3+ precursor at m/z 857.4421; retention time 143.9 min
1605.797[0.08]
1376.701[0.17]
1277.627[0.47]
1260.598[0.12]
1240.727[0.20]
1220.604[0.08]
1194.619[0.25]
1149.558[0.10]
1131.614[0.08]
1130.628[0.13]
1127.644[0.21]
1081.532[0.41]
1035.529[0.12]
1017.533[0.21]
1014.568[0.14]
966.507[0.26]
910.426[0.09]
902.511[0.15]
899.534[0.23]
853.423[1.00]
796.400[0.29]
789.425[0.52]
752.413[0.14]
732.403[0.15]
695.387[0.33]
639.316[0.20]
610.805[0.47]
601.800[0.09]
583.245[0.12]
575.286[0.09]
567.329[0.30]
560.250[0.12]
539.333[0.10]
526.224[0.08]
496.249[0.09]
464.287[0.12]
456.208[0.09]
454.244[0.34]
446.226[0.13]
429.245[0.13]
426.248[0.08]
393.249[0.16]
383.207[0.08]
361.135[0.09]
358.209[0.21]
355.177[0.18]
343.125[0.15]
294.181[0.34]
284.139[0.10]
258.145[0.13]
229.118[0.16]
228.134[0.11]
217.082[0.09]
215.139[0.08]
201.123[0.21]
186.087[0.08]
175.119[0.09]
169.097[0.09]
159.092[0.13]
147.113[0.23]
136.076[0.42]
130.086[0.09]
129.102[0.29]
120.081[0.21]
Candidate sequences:
#1 APWVIQGPGENAGVIDIGGGM(+15.99)AAVFK, probability 95%
Chemical formula: C116H180N30O34S | Error: +1.8 ppm | Explained intensity: 69% | Bonds covered: 19 of 25 | Precursor neutral mass: 2569.304 Da | Order not fixed by the main ion series: A1-P2, P8-E10, G19-A22
Matched peaks: imm(F) (120.081), y(1)-H2O (129.102), y(1)-NH3 (130.086), y(1) (147.113), imm(W) (159.092), b(2) (169.097), int QG (186.087), int ID-CO (201.123), int AGV (228.134), int ID (229.118), int PW (284.139), y(2) (294.181), b(3) (355.177), int PWV (383.207), y(3) (393.249), a(4) (426.248), b(4) (454.244), y(4) (464.287), int PGENAG (526.224), a(5) (539.333), b(5) (567.329), b(6) (695.387), y(8)-CH4SO (732.403), b(7) (752.413), y(9)-CH4SO (789.425), y(8) (796.400), y(9) (853.423), y(10)-CH4SO (902.511), y(10) (966.507), y(11)-CH4SO (1017.533), b(10) (1035.529), y(11) (1081.532), y(12)-CH4SO (1130.628), b(11) (1149.558), y(12) (1194.619), b(12) (1220.604), b(13)-NH3 (1260.598), b(13) (1277.627), b(14) (1376.701)
Likely also present: SESGIIIDPIFIAPNK, charge 2, m/z 857.48; its peaks: b(2) (217.082), y(3) (358.209), b(4) (361.135), y(4) (429.245), y(8) (899.534), y(9) (1014.568), y(10) (1127.644), y(11) (1240.727)

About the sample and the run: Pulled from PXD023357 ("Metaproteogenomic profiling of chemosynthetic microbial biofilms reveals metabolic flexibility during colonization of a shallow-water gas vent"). Experimental condition: organism: microbial mat metagenome (Epsilon- and Gammaproteobacteria); material: filamentous microbial biofilm; setting: shallow-water marine gas vent, about 3 m depth; extract: total protein, Laemmli buffer and urea, in-gel trypsin digest; method: label-free nanoLC-MS/MS, C18, Q Exactive HF, data-dependent acquisition. enzyme=trypsin.